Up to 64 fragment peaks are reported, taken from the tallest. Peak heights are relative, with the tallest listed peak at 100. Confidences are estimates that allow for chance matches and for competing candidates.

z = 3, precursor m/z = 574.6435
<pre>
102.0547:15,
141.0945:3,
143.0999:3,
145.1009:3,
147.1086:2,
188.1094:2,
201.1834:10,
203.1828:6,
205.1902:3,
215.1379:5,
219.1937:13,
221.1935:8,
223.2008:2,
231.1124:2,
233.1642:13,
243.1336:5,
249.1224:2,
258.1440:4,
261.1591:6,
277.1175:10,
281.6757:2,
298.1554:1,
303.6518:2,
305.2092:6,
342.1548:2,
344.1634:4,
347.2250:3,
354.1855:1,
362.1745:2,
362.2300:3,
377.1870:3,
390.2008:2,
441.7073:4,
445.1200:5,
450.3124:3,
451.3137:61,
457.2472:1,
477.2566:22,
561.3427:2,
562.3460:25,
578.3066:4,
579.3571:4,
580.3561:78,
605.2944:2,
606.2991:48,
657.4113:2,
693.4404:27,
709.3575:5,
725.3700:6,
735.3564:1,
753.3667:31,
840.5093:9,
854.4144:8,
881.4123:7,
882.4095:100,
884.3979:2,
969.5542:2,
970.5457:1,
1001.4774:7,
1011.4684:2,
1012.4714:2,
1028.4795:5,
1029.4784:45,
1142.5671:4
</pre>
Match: [iTRAQ8plex]-GDEFEFLEK[iTRAQ8plex] 99%
Modifications: an iTRAQ 8-plex tag on the N-terminus and an iTRAQ 8-plex tag on K9
Formula: C65[13C]14H120N16[15N]2O24
Mass error: -2.7 ppm
Cleavages seen: 8 of 8
Assignments:
ion	m/z
b5	882.4095
y2	580.3561
y1	451.3137
b3	606.2991
b6	1029.4784
b4	753.3667
y3	693.4404
y2-18	562.3460
b2	477.2566
E immonium	102.0547
internal FL-28	233.1642
internal EF	277.1175
y4	840.5093
a5	854.4144
a6	1001.4774
a4	725.3700
internal FL	261.1591
whole tag	305.2092
internal LE	243.1336
internal LE-28	215.1379
b7	1142.5671
a3	578.3066
b1	362.2300
y3^2	347.2250
internal EF-28	249.1224
b6-18 M+1	1012.4714
b6-18	1011.4684
y2-18^2	281.6757
y5	969.5542
internal EFL	390.2008
b4-18	735.3564
y5 M+1	970.5457

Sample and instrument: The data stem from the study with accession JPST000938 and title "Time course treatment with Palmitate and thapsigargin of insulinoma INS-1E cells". The sample comes from Rattus rattus. Rat INS-1E insulinoma cells were treated with palmitate or thapsigargin over a time course (0, 4, 16, 24 h) in biological duplicate, each set labelled with iTRAQ 8-plex. The study maps the beta-cell proteome response to lipotoxicity and ER stress. Recorded for this sample: material: INS-1E insulinoma cells; strain: INS-1E. Digested with trypsin. The mass spectrometer used was LTQ Orbitrap Velos, with HCD as the fragmentation method.